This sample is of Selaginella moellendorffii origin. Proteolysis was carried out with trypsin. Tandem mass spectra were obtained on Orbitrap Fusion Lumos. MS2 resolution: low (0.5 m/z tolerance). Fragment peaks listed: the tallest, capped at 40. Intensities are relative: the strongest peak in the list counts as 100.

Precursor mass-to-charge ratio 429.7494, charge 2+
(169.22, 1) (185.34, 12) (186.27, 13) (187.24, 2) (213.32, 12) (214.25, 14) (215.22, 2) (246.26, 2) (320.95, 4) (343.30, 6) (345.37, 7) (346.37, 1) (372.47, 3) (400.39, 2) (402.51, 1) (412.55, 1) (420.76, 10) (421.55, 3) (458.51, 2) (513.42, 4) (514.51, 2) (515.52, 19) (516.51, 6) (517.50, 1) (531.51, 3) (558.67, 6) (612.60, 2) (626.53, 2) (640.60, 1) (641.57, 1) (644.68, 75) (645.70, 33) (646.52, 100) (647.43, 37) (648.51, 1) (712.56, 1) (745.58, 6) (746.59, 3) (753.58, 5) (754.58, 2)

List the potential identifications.
LVDEALAK (confidence 90%)

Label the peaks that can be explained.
{"a2+": 185.34, "b2+": 213.32, "p-H2O++": 420.76, "y5-H2O+": 513.42, "y5+": 531.51, "y6+": 646.52, "y6+ iso1": 647.43, "y7+": 745.58, "y7+ iso1": 746.59}

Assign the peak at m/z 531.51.
m/z 531.51 is assigned as y5+, that is, the last 5 residues (EALAK), charge 1+.

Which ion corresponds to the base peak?
The m/z 646.52 peak is y6+, meaning the last 6 residues (DEALAK), charge 1+.

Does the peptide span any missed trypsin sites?
No site was missed.

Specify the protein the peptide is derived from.
Uncharacterized protein (SELMODRAFT_437487, D8QMI5), residues 156 to 163 (not unique: other genes encoding it, 1).